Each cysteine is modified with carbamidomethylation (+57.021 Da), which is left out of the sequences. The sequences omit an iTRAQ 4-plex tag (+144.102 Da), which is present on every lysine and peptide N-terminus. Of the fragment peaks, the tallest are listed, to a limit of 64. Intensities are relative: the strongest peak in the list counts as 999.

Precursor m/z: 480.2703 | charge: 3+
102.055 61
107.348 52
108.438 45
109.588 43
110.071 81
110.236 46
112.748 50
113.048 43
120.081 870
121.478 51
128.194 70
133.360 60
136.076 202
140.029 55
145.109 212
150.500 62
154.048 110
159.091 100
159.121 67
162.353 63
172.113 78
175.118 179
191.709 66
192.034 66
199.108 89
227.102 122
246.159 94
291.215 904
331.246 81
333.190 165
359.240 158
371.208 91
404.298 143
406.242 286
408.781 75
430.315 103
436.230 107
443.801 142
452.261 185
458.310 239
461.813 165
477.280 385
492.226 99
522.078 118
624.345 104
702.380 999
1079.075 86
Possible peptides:
* TLVEDLFADK	confident, 99%
Modified residues: only the fixed ones
Calculated mass: 1437.7959 Da
Intensity explained: 59%
Cleavages seen: 8 of 9
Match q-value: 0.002
Protein's organism: Mus musculus
Observed mass: 1437.789 Da
Peak labels:
102.055: E immonium
120.081: F immonium
145.109: intact tag
246.159: b1
291.215: y1
331.246: a2
359.240: b2
406.242: y2
430.315: a3
458.310: b3
477.280: y3
624.345: y4
702.380: b5

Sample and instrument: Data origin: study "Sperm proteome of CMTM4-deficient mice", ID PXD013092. The sample derives from Mus musculus. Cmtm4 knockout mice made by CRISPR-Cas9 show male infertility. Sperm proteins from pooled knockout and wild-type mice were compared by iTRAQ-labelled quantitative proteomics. Experimental condition: material: sperm; itraq mix: Cmtm4 knockout and wild type. Proteolysis was carried out with trypsin. The measurements were made on Q Exactive.